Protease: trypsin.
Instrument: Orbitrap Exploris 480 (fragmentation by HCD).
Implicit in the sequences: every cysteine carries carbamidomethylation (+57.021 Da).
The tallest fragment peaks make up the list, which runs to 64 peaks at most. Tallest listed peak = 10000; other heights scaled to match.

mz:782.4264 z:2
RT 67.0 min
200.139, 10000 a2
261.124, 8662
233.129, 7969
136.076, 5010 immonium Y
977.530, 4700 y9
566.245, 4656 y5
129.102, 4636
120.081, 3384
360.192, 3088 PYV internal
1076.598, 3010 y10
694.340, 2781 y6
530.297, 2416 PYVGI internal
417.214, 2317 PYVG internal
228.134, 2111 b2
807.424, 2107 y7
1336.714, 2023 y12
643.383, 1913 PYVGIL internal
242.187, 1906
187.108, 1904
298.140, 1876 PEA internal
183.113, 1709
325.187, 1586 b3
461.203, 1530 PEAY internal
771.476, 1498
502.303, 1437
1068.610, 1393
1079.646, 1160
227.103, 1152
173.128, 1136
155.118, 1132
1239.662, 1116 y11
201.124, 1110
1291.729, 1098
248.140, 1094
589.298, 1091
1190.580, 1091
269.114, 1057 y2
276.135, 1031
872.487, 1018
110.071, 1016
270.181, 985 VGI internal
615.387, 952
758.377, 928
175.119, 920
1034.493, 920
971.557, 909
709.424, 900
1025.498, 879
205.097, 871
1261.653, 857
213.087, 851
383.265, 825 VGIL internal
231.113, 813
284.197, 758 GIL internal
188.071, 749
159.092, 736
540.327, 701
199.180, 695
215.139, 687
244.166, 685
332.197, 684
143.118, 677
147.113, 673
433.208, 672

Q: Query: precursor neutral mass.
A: The calculation (m/z − 1.00728) × 2 returns 1562.838 Da.

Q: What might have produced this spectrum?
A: NLPYVGILKPEAYS (confidence 0.99)

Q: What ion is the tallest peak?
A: m/z 200.139 is labelled a2, which refers to the first 2 residues (NL), charge 1+, minus CO.

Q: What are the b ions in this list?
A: b2 and b3.

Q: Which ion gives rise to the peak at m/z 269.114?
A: The peak at m/z 269.114 is y2: the last 2 residues (YS), charge 1+.